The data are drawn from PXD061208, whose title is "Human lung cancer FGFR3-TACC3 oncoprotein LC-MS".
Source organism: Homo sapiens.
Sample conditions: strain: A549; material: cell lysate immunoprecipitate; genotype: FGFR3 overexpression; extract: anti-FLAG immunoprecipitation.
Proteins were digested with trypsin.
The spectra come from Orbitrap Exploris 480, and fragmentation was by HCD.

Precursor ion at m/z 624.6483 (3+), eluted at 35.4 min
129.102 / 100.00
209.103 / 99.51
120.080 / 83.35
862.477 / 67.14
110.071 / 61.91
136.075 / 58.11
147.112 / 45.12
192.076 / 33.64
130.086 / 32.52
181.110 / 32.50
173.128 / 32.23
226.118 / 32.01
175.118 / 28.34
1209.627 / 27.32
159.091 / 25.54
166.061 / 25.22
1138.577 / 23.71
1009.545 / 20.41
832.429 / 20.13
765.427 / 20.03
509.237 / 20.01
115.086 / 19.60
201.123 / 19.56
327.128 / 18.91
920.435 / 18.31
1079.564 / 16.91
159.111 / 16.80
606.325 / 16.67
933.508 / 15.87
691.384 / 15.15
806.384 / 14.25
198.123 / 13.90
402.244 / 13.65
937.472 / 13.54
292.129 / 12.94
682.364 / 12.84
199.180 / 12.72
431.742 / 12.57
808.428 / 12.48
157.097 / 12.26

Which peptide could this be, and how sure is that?
AHPDNKAEFPSYLLGGR
P(correct): 99%

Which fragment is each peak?
110.071 (imm H), 120.080 (imm F), 136.075 (imm Y), 175.118 (y(1)), 181.110 (a(2)), 209.103 (b(2)), 327.128 (internal PDN), 402.244 (y(4)), 431.742 (y(8)++), 765.427 (y(7)), 832.429 (y(15)++), 862.477 (y(8)), 1009.545 (y(9)), 1138.577 (y(10)), 1209.627 (y(11))

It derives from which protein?
Nipped-B-like protein (NIPBL, Q6KC79), residues 933 to 949.

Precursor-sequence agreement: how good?
theoretical_mz=624.6515; error=-5.1 ppm.

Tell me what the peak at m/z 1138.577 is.
The peak at m/z 1138.577 is the ion y(10), which here means the last 10 residues (EFPSYLLGGR), charge 1+.

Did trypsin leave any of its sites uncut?
Yes, 1: after K6.